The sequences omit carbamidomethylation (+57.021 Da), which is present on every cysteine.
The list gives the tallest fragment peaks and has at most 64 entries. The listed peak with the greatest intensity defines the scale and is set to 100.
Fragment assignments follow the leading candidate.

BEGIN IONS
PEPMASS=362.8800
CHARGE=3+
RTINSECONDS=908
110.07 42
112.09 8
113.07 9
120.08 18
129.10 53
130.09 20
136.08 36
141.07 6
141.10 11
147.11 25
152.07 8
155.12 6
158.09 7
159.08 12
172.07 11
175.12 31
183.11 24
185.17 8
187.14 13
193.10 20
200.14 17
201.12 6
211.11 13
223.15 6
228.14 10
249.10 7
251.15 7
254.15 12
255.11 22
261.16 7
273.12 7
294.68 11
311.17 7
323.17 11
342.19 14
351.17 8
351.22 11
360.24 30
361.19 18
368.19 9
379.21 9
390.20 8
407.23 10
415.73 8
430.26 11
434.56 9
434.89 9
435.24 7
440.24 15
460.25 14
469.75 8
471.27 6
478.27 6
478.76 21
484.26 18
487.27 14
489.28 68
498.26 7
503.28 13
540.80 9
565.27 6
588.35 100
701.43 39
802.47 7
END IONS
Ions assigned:
588.35  y5
489.28  y4
129.10  y1-H2O
701.43  y6
360.24  y3
147.11  y1
255.11  int(NGT-H2O)
478.76  y9-NH3++
130.09  y1-NH3
200.14  a2
487.27  y9++
211.11  b2-NH3
159.08  int(GT)
351.22  y6++
294.68  y5++
430.26  y8++
172.07  int(NG)
228.14  b2
368.19  b4-H2O
112.09  imm R-NH3
273.12  int(NGT)
802.47  y7
471.27  y4-H2O
141.07  int(GT-H2O)
478.27  y9-H2O++
Best match: LNGTIVEGRK
Confidence: confident
Modified residues: none | Elemental formula: C46H83N15O15 | Monoisotopic mass: 1085.6193 Da | Error: -1.0 ppm | Explained intensity: 53% | Measured neutral mass: 1085.618 Da

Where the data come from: The study covers Homo sapiens and Mus musculus. Sample details: strain: C57BL/6; material: cerebellum; genotype: Sacs knockout; extract: whole tissue lysate (8 M urea); method: Orbitrap Exploris 480. Proteins were cut into peptides with trypsin. For these spectra the fragmentation method was HCD.